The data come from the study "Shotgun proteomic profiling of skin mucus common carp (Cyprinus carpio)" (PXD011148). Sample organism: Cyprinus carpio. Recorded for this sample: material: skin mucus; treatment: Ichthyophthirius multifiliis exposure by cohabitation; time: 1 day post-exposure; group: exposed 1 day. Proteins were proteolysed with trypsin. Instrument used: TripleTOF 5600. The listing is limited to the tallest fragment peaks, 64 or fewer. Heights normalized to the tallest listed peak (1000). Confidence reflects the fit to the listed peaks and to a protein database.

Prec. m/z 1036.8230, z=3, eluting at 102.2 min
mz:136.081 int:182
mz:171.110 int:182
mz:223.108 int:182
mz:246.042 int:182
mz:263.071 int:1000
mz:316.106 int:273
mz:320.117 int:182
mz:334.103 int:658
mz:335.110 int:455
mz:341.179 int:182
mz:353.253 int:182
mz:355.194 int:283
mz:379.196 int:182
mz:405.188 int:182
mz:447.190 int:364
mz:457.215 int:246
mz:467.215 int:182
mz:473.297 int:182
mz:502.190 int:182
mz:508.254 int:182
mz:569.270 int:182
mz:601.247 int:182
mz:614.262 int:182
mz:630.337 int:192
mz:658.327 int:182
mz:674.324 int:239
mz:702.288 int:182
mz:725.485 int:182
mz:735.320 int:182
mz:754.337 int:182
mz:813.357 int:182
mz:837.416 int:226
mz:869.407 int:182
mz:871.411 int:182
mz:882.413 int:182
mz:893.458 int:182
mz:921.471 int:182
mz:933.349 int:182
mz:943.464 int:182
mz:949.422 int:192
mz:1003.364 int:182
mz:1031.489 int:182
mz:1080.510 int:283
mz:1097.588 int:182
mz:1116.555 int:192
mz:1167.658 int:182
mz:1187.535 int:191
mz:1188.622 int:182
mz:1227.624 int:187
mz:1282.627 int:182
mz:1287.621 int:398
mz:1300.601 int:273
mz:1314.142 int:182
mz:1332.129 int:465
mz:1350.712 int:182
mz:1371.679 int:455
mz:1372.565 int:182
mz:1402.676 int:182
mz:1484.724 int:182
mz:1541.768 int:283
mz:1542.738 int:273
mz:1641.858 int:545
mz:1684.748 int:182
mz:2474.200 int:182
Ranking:
#1 DM[+15.9949]AISTGGTVFGDEAVGLAIEDIQAHDFGR (confidence 0.90)
Theoretical neutral mass: 3107.4506 Da | Mass error: -1.1 ppm | Matched intensity: 31% | Cleavages seen: 11 of 29 | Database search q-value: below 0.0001 | Precursor neutral mass: 3107.447 Da
Identified fragments: b2 (263.071), b3 (334.103), b4 (447.190), y5-NH3 (614.262), y7-NH3 (813.357), y8 (943.464), b10 (949.422), y20^2 (1080.510), y10 (1187.535), y11-H2O (1282.627), y11 (1300.601), y12 (1371.679), y13 (1484.724), y14 (1541.768), y24 (2474.200)